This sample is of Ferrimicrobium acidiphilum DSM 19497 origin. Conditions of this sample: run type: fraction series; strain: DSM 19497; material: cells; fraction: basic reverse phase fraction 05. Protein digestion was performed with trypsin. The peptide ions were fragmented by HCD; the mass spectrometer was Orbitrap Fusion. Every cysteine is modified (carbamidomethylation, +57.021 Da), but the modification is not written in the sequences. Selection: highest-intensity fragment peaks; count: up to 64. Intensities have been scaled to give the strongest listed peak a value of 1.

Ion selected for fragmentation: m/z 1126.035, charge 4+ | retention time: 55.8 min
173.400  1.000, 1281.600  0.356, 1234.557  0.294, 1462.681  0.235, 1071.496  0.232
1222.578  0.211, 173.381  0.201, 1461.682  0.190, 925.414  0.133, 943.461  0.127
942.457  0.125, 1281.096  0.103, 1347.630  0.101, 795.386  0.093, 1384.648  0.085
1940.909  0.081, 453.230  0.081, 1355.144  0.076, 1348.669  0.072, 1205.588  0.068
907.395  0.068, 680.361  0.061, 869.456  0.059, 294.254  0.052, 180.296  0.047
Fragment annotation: y9 1234.56; y11 isotope 1462.68; y8 1071.50; b12 1222.58; y11 1461.68; b9 925.41; y7 isotope 943.46; y7 942.46; y22 2+ 1281.10; y10 1347.63; y6 795.39; y3 453.23; b9-H2O 907.40; y5 680.36
Candidate: GGTAYFAEQPLSPPTYIFPLMSGANESNVNLYEFDNLMFR (confidence 90%)
Mods: none
Elemental formula: C206H298N48O62S2
Theoretical neutral mass: 4500.1083 Da
Backbone bonds with an ion: 11 of 39
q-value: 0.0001
Protein match: Oligopeptide-binding protein AppA (appA1, A0A0D8FR19)
Species: Ferrimicrobium acidiphilum
Residues the ladder does not order: G1-Q9, P10-S12, P13-F18, P19-V29, N36-L37, M38-R40